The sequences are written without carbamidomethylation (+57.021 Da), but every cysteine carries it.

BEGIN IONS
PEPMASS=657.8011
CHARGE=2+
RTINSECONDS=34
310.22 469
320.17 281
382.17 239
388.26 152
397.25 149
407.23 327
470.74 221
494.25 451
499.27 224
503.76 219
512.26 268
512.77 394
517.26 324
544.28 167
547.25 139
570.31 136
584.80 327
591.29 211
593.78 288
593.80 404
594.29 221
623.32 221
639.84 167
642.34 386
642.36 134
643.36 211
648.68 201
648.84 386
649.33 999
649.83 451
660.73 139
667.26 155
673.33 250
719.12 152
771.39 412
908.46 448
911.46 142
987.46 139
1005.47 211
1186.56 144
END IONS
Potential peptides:
  KYDHEASSSYK, probability 0.99
Monoisotopic mass: 1313.5888 Da; Precursor mass error: -0.9 ppm; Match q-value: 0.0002; Observed mass: 1313.588 Da; Specificity: one end was not made by the enzyme
Marked peaks:
y2 310.22
y3 397.25
y6 642.34
y7 771.39
y8 908.46
y9++ 512.26
y10 1186.56
y10++ 593.80
b3 407.23
b4 544.28
b5 673.33
b9 1005.47
b9-H2O 987.46
b10++ or y10-H2O++ 584.80
prec-H2O++ 648.84

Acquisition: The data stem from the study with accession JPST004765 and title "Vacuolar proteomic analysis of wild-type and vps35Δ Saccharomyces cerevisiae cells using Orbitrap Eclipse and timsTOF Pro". Origin (species): Saccharomyces cerevisiae. Recorded for this sample: strain: BY4741; material: isolated vacuoles; genotype: wild type; time: stationary phase. Protease used: trypsin. Fragment m/z values are accurate only to about 0.5.